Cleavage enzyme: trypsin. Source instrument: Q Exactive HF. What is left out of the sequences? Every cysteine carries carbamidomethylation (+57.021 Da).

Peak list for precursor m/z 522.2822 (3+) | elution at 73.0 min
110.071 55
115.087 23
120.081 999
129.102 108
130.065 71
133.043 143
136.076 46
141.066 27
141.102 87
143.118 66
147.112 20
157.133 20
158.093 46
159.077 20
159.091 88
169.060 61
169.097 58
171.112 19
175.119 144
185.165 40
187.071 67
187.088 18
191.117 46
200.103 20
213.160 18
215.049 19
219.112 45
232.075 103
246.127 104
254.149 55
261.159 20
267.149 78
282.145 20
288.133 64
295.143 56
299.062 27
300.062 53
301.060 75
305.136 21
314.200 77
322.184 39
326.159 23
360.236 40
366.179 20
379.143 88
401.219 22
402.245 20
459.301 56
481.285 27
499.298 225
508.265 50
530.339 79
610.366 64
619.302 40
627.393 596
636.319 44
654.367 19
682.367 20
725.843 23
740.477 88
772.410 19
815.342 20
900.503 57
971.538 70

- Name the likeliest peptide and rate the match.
  * EGLFFACLPAVGRK (0.99)

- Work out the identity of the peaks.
  F immonium at 120.081, y1-H2O at 129.102, C(cam) immonium at 133.043, PA-CO internal at 141.102, GL-CO internal at 143.118, y1 at 147.112, a2 at 159.077, b2-H2O at 169.060, PA internal at 169.097, GL internal at 171.112, b2 at 187.071, FA-CO internal at 191.117, FA internal at 219.112, AC internal at 232.075, LF internal at 261.159, FF-CO internal at 267.149, b3-H2O at 282.145, FF internal at 295.143, y6²⁺ at 314.200, y3 at 360.236, FFA internal at 366.179, FAC internal at 379.143, y4 at 459.301, PAVGR internal at 481.285, y5 at 530.339, y6-NH3 at 610.366, y6 at 627.393, y7 at 740.477, y8 at 900.503, y9 at 971.538